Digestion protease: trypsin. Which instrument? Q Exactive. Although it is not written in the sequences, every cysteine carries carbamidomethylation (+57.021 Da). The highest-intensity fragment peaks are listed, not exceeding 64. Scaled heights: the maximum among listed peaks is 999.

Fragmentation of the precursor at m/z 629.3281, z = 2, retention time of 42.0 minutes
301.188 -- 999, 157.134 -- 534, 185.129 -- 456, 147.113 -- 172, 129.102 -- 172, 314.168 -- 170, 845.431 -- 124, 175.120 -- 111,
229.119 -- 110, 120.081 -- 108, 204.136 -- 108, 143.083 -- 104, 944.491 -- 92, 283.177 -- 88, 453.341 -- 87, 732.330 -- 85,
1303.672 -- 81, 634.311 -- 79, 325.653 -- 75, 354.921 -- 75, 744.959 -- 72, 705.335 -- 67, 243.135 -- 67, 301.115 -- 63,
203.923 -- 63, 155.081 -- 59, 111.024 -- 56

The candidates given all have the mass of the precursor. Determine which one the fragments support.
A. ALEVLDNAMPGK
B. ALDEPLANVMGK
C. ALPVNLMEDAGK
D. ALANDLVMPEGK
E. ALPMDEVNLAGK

A, sequence ALEVLDNAMPGK. A count of matched b and y ions gives 8 for A, 3 for B, 3 for C, 3 for D and 5 for E.

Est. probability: 0.99
Annotated peaks:
- 129.10: y1-H2O+
- 147.11: y1+
- 155.08: internal PG
- 157.13: a2+
- 185.13: b2+
- 204.14: y2+
- 229.12: internal EV
- 243.14: internal LE
- 283.18: y3-H2O+
- 301.12: internal DNA
- 301.19: y3+
- 314.17: b3+
- 732.33: y7+
- 845.43: y8+
- 944.49: y9+